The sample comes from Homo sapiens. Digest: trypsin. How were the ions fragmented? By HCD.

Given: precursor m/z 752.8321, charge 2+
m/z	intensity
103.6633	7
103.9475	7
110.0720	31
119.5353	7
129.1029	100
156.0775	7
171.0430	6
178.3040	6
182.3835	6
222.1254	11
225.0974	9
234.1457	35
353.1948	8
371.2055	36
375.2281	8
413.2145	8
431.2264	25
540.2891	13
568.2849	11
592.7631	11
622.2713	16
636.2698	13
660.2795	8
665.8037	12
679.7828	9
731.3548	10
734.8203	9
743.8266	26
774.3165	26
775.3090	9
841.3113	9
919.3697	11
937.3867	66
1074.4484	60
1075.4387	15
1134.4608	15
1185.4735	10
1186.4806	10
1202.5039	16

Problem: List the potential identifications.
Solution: SSKQHYNC(+57.02)EHSK, probability 0.90

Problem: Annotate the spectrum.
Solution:
129.1029,y1-H2O
937.3867,y7
1074.4484,y8
371.2055,y3
234.1457,y2
110.0720,immonium H
743.8266,precursor-H2O^2+
774.3165,y6
431.2264,b4
1202.5039,y9
1134.4608,b9
636.2698,b10^2+
540.2891,a5
665.8037,y10^2+
919.3697,y7-H2O
568.2849,b5
1186.4806,y9-NH3 13C
731.3548,b6
1185.4735,y9-NH3
679.7828,b11^2+
225.0974,int(HS)
660.2795,y5
413.2145,b4-H2O
353.1948,y3-H2O

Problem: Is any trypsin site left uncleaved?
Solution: 1: after K3.

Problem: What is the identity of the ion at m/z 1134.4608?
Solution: It is b9 at m/z 1134.4608: the first 9 residues (SSKQHYNCE), charge 1+.

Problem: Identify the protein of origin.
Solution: Serpin H1 (SERPINH1, P50454), residues 149 to 160.

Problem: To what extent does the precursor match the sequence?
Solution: The calculated m/z equals 752.8335; accordingly, the error equals -1.9 ppm.